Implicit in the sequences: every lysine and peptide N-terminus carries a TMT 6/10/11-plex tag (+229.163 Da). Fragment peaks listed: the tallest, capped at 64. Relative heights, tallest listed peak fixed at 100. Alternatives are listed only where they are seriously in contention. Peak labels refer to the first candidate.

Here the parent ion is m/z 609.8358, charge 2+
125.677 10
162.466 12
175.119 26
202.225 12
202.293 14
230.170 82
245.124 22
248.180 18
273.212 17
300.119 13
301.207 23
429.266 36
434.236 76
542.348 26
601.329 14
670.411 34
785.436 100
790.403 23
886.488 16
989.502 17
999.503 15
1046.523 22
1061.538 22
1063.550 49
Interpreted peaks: 175.119 is y1, 230.170 is intact tag, 245.124 is y2-NH3, 273.212 is a1, 301.207 is b1, 429.266 is b2, 434.236 is y4, 542.348 is b3, 601.329 is p-NH3 2+, 670.411 is b4, 785.436 is b5, 790.403 is y7, 886.488 is b6
Best match: AQLQDTASR
Estimated probability: 99%
Mass error: +0.3 ppm
Matched intensity: 71%
Bond coverage: 7 of 8
From protein: Envoplakin (EVPL, A0A8P0SAJ2)
Protein's organism: Canis lupus
Measured neutral mass: 1217.657 Da
Order taken from the database: A7-S8

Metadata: The sample under study is from Canis lupus familiaris. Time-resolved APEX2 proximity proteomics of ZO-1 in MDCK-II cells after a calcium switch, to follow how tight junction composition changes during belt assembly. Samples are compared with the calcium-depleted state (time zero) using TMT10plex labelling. Sample conditions: strain: MDCK-II. The sample was digested using trypsin. The experiment used Orbitrap Fusion Lumos as its mass spectrometer.